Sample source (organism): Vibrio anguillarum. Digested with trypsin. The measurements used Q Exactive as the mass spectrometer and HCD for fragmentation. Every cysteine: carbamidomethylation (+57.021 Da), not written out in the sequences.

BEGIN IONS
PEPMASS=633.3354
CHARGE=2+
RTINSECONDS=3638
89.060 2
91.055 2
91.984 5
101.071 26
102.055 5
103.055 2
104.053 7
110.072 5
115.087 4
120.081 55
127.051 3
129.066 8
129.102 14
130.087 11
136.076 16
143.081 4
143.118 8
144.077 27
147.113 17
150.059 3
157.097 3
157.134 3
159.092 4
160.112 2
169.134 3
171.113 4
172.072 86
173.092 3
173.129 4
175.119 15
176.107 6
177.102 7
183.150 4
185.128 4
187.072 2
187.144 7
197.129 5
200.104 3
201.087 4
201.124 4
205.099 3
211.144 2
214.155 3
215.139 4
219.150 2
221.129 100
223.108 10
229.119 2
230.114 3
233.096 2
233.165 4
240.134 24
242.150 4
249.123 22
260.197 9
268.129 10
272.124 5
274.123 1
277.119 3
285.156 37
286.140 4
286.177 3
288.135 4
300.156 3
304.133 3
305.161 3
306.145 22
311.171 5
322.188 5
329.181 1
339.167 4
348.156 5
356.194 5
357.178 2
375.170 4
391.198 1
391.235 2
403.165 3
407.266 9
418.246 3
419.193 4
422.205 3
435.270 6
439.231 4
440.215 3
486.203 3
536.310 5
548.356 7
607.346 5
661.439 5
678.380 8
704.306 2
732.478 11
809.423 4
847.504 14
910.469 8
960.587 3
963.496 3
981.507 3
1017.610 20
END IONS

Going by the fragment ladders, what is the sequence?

The precursor ion at m/z 633.3354 carries charge 2+, so its neutral mass is 1264.656 Da.

y-ion ladder, read starting at the C-terminus, from H2O plus a proton (19.018):
y1 147.113: +128.095 = K
y2 260.197: +113.084 = L/I
y3 407.266: +147.069 = F
y4 536.310: +129.044 = E
y5 607.346: +71.036 = A
y6 678.380: +71.034 = A
y7 809.423: +131.043 = M
y8 910.469: +101.046 = T
y9 981.507: +71.038 = A
End of the y ladder to MH+: 284.16 = a gap that could be Q + R

b ladder (N-terminus first), start = proton (1.007):
b(n) 172.072: +171.065 = a gap that could be G + N
b(n) 285.156: +113.084 = L/I
b(n) 356.194: +71.038 = A

Putting the steps together: <171.065>LATMAAEFLK. This is not a full sequence. Any L could be I.

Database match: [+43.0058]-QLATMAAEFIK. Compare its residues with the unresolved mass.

- [+43.0058]-Q: calculated 171.064, observed 171.065
Calculated mass 1264.649 Da; observed 1264.656 Da.

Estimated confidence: 85%
Fragment assignments:
- 147.113: y(1)
- 260.197: y(2)
- 407.266: y(3)
- 536.310: y(4)
- 607.346: y(5)
- 678.380: y(6)
- 809.423: y(7)
- 910.469: y(8)
- 981.507: y(9)
- 172.072: b(1)
- 285.156: b(2)
- 356.194: b(3)
- 129.102: y(1)-H2O
- 130.087: y(1)-NH3
- 963.496: y(9)-H2O
- 268.129: b(2)-NH3
- 339.167: b(3)-NH3
- 439.231: b(4)-H2O
- 440.215: b(4)-NH3
- 144.077: a(1)
- 272.124: int. AAE
- 274.123: int. MAA
- 286.177: int. LAT
- 304.133: int. ATM
- 348.156: int. AEF
- 375.170: int. ATMA
- 403.165: int. MAAE
- 419.193: int. AAEF
- 101.071: imm Q
- 102.055: imm E
- 104.053: imm M
- 120.081: imm F